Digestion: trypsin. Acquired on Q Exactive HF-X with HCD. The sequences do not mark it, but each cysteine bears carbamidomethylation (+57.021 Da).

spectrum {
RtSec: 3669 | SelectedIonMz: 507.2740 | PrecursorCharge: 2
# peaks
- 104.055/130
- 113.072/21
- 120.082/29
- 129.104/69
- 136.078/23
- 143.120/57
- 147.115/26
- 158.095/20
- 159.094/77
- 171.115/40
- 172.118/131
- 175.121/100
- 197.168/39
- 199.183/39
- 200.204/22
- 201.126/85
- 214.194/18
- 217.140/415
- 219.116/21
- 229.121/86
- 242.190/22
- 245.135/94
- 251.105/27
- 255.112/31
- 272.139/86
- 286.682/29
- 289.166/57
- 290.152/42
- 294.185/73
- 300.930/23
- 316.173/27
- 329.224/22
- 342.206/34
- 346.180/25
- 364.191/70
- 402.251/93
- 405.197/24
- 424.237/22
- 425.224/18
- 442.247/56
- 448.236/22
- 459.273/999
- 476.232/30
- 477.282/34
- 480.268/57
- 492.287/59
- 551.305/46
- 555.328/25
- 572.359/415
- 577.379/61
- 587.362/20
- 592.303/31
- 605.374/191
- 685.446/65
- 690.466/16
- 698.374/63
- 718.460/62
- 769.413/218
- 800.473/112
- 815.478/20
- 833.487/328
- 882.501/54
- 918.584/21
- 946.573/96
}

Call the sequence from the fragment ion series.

Taking the precursor at m/z 507.2740 with its charge of 2+, we get a neutral mass of 1012.533 Da.

y ions: C-terminus first, starting mass water plus a proton (19.018):
y1 147.115: +128.097 = K
y2 294.185: +147.070 = F
y3 480.268: +186.083 = W
y4 551.305: +71.037 = A
y5 698.374: +147.069 = F
y6 769.413: +71.039 = A
y7 882.501: +113.088 = L/I
Final y -> MH+: 131.04 = M

Start at 1.007 (a proton) and follow the b series from the N-terminus:
b2 245.135: +244.128 = a gap consistent with F + P, or L/I + M
b3 316.173: +71.038 = A

The peptide that matches is MLAFAWFK, with a calculated mass of 1012.520 Da. Note that the steps do not separate L from I.

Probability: 0.99
Matched peaks: 104.055 is immonium M, 120.082 is immonium F, 129.104 is y1-H2O, 147.115 is y1, 159.094 is immonium W, 217.140 is a2, 245.135 is b2, 290.152 is int. AFA, 294.185 is y2, 316.173 is b3, 405.197 is int. FAW, 480.268 is y3, 551.305 is y4, 698.374 is y5, 769.413 is y6, 882.501 is y7